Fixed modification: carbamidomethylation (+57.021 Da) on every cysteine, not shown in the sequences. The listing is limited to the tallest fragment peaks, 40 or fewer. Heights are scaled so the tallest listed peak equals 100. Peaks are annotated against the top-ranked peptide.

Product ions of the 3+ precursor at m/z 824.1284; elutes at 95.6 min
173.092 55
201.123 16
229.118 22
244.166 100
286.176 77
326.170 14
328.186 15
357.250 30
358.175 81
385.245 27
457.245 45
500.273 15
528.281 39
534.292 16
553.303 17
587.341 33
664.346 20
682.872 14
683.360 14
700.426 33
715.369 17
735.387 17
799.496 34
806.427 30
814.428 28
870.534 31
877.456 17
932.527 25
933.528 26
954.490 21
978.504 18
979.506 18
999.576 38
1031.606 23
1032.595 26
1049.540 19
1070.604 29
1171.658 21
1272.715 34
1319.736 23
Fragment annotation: 173.092 (b2), 201.123 (int. SL), 244.166 (y2), 286.176 (b3), 328.186 (int. LVD), 357.250 (y3), 385.245 (b4), 500.273 (b5), 553.303 (b6-H2O), 587.341 (y5), 700.426 (y6), 715.369 (b8), 799.496 (y7), 814.428 (b9), 870.534 (y8), 954.490 (b11-H2O), 999.576 (y9), 1070.604 (y10), 1171.658 (y11), 1272.715 (y12)
Call: TALVDASGVASLLTTAEAVITEIPK
P(correct): 0.99
Protein match: Heat shock protein 60 (PSYICH_LOCUS5793, A0A9P0CME0); Residues: 527-551; Taxon: Psylliodes chrysocephalus

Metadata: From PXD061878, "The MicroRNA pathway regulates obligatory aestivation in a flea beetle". Sample source (organism): Psylliodes chrysocephalus. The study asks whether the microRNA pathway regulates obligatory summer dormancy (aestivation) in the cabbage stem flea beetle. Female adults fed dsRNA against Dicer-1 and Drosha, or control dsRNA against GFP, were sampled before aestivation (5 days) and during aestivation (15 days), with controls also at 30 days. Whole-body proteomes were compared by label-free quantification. Sample conditions: material: whole body, adult females (pool of 4). Digestion protease: trypsin. The measurements used Q Exactive as the mass spectrometer and HCD for fragmentation.